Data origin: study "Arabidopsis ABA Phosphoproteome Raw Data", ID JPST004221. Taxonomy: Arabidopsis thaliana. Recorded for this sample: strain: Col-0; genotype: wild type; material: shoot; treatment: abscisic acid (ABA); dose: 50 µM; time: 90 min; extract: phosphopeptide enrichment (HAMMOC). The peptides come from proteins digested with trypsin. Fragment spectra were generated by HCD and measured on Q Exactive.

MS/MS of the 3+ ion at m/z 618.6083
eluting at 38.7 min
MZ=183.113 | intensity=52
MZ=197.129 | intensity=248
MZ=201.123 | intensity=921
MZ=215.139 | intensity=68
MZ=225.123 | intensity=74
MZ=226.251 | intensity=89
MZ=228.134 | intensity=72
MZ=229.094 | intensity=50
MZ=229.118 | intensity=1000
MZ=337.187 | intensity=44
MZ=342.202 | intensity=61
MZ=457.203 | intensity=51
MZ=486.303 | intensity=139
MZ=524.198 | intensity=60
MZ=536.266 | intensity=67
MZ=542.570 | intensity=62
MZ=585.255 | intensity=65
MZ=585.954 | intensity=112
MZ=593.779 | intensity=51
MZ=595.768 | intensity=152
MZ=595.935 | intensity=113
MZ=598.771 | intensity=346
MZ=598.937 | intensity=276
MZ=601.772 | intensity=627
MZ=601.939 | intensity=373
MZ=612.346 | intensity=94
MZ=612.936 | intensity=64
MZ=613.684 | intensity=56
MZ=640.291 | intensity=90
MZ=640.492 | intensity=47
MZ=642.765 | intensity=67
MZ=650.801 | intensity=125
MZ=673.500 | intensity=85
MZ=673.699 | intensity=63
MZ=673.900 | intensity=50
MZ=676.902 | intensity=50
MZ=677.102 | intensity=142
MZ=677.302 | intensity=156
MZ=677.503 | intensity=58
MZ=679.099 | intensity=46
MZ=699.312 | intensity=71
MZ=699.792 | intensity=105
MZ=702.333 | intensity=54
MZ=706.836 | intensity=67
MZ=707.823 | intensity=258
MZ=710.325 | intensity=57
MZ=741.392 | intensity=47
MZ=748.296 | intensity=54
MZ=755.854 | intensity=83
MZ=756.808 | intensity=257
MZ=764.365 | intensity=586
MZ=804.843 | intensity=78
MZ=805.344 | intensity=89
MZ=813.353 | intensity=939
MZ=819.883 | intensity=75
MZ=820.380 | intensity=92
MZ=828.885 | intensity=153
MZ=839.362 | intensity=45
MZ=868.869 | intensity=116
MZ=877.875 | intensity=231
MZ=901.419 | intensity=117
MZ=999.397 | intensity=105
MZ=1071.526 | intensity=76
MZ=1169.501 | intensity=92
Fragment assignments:
ion	m/z
y4	486.303
y6 +GS[Phospho]	710.325
y7 +E	839.362
y8 +C[Carbamidomethyl]	999.397
y10 +GL	1169.501
y10++	585.255
y11++ +D	642.765
y12++ +N	699.792
y13++ +N	756.808
y14++ +L	813.353
y14+++	542.570
y15++ +E	877.875
b2 +VE	229.118
b3 +L	342.202
y6-H3PO4	612.346
y7-H3PO4	741.392
y8-H3PO4	901.419
y10-H3PO4	1071.526
y10-H3PO4++	536.266
y11-H3PO4++	593.779
y12-H3PO4++	650.801
y13-H3PO4++	707.823
y13-NH3++	748.296
y14-H3PO4++	764.365
y14-NH3++	804.843
y15-H3PO4++	828.885
y15-H2O++	868.869
a2	201.123
precursor-H3PO4+++	585.954
precursor-NH3+++	612.936
int. LN	228.134
int. NN	229.094
int. LNND	457.203
y14-NH3++ isotope	805.344
Ranked matches:
1) VELNNDGLC[Carbamidomethyl]EGS[Phospho]PNKK (very strong, 99%)
Mods: carbamidomethylation on C9 and phosphorylation on S12
Molecular formula: C72H121N22O31PS
Calculated monoisotopic mass: 1852.8026 Da
Share of listed intensity explained: 63%
Order not shown by the fragments: G7-L8, G11-S12, P13-K16